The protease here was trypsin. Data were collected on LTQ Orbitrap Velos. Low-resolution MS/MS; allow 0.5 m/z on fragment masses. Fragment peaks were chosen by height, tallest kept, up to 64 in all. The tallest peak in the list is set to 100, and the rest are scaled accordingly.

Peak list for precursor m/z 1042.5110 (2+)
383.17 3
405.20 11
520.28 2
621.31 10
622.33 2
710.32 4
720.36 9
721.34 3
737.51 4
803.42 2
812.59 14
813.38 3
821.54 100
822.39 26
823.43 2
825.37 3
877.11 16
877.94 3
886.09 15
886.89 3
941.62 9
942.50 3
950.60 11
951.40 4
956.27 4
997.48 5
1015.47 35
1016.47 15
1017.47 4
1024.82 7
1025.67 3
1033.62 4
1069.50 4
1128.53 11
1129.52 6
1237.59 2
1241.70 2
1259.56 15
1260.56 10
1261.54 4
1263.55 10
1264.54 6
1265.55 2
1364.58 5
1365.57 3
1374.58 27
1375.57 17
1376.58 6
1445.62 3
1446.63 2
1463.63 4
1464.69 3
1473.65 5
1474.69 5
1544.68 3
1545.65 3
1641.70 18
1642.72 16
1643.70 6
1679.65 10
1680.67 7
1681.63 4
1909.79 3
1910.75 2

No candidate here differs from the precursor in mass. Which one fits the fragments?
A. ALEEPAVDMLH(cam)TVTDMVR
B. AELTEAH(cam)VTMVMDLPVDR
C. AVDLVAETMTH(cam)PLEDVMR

Which one? A, ALEEPAVDMLH(cam)TVTDMVR. Match counts for b and y ions: 24 for A, 3 for B and 4 for C.

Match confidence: good, 90%
What each peak is: y3 (405.20) | y4 (520.28) | y5 (621.31) | y5 M+1 (622.33) | b7 (710.32) | y6 (720.36) | y6 M+1 (721.34) | y12++ (737.51) | y7-H2O (803.42) | y14-H2O++ (812.59) | y14++ or y7 (821.54) | b8 (825.37) | y15-H2O++ (877.11) | y15++ (886.09) | y16-H2O++ (941.62) | y16++ (950.60) | b9 (956.27) | y8-H2O (997.48) | y8 (1015.47) | y8 M+1 (1016.47) | prec-H2O++ (1033.62) | b10 (1069.50) | y9 (1128.53) | y9 M+1 (1129.52) | y10-H2O (1241.70) | y10 (1259.56) | y10 M+1 (1260.56) | b11 (1263.55) | b11 M+1 (1264.54) | b12 (1364.58) | b12 M+1 (1365.57) | y11 (1374.58) | y11 M+1 (1375.57) | b13-H2O (1445.62) | b13-H2O M+1 (1446.63) | b13 (1463.63) | b13 M+1 (1464.69) | y12 (1473.65) | y12 M+1 (1474.69) | y13 (1544.68) | y13 M+1 (1545.65) | y14 (1641.70) | y14 M+1 (1642.72) | b15 (1679.65) | b15 M+1 (1680.67) | b17 (1909.79) | b17 M+1 (1910.75)